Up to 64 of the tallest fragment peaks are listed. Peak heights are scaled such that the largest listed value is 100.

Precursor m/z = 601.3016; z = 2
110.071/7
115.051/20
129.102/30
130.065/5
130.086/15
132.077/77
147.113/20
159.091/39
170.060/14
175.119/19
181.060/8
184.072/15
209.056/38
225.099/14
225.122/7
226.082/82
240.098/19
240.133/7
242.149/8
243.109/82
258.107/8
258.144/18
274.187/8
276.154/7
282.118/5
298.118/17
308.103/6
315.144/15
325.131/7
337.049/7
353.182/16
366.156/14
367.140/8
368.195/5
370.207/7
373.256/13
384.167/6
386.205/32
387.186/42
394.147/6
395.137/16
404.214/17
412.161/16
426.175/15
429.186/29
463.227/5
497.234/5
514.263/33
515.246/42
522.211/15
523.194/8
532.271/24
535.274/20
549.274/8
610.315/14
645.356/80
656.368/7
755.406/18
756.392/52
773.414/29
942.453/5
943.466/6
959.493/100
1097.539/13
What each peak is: y_1 +K (147.113), y_2 +E (276.154), y_3 +Q (404.214), y_4 +Q (532.271), y_5 +L (645.356), y_6 +Q (773.414), y_7 +W (959.493), b_2 +NQ (243.109), b_3 +W (429.186), y_1-H2O (129.102), y_1-NH3 (130.086), y_2-H2O (258.144), y_3-H2O (386.205), y_3-NH3 (387.186), y_4-H2O (514.263), y_4-NH3 (515.246), y_6-H2O (755.406), y_6-NH3 (756.392), y_8-H2O++ (535.274), b_2-H2O (225.099), b_2-NH3 (226.082), b_3-NH3 (412.161), internal QE-H2O (240.098), internal QL (242.149), internal QE (258.107), internal QW (315.144), internal QLQ (370.207), W immonium (159.091)
Call: NQWQLQQEK 99%
Mods: none
Formula: C52H80N16O17
Calculated mass: 1200.5887 Da
Intensity explained: 66%
Cleavages seen: 7 of 8
Neutral mass: 1200.589 Da
Residues whose order the peaks leave open: N1-Q2

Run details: Origin (species): Homo sapiens. The method of fragmentation was HCD.